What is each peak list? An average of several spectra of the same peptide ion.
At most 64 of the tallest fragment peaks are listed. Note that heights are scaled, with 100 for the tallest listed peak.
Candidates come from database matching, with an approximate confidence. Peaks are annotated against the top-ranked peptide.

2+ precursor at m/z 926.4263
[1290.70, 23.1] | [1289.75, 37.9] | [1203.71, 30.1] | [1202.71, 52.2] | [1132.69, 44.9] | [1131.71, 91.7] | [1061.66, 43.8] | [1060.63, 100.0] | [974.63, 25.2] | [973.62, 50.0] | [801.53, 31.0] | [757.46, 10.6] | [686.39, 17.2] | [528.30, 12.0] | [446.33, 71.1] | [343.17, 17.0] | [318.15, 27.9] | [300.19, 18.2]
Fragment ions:
446.33	y4
801.53	y7
973.62	y9
1060.63	y10
1131.71	y11
1202.71	y12
1289.75	y13
343.17	b4-H2O
974.63	y9 M+1
1061.66	y10 M+1
1132.69	y11 M+1
1203.71	y12 M+1
1290.70	y13 M+1
Peptide: ASSDDSSAASGDELIADLK (very likely)
Elemental formula: C74H122N20O35
Calculated monoisotopic mass: 1850.8381 Da
Residues whose order the peaks leave open: A1-S6, G11-D12, E13-I15, A16-K19

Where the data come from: Sample origin: Zea mays. Fragmented using HCD. Low-resolution MS/MS; allow 0.5 m/z on fragment masses.